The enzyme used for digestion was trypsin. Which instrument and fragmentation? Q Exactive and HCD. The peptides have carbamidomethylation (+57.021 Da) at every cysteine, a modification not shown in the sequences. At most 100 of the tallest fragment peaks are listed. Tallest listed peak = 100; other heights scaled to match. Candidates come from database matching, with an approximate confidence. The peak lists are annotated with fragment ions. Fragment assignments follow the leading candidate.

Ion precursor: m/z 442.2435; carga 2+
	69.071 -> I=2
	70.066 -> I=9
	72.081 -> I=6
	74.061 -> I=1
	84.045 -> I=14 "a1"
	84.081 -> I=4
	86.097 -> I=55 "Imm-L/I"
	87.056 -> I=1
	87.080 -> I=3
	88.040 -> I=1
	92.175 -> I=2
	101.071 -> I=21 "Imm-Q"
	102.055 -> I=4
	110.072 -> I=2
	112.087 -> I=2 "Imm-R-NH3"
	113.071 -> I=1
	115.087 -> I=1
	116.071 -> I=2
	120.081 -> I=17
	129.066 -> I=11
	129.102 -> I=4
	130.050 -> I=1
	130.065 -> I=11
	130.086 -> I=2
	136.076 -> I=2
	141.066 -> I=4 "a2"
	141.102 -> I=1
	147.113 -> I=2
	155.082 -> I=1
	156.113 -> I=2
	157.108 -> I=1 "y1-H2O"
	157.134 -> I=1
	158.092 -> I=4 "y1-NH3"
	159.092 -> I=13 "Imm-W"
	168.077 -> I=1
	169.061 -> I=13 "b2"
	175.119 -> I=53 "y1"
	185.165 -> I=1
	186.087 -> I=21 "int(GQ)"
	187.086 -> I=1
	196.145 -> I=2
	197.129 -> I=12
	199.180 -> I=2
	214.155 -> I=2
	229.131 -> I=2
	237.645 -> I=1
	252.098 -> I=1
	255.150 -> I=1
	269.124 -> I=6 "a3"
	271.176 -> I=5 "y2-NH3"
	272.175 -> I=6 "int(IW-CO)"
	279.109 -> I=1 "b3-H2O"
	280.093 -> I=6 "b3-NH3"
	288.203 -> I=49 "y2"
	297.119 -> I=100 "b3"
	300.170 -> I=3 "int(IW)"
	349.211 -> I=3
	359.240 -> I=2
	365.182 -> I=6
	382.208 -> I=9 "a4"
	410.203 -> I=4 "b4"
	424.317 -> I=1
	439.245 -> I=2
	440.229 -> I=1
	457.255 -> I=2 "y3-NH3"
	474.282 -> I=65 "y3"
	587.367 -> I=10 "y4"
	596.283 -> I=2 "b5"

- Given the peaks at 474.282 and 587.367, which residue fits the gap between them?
  Gap 113.085: leucine or isoleucine (L/I), residue mass 113.084.

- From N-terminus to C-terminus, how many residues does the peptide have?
  7 residues long.

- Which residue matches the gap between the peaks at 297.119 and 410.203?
  It works out to 113.084, which fits leucine or isoleucine (L/I) (residue mass 113.084).

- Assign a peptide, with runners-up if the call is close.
  [Gln->pyro-Glu]-QGQIWIR
Conf.: firm, 99%
Alternatives: n/a

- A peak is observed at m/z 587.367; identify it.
  The peak at m/z 587.367 is y4: the last 4 residues (IWIR), charge 1+.

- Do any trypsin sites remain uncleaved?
  No missed sites.

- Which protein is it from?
  Large ribosomal subunit protein uL16 (rplP, B6EPT2), residues 60 to 66.

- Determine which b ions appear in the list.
  b2, b3, b4 and b5.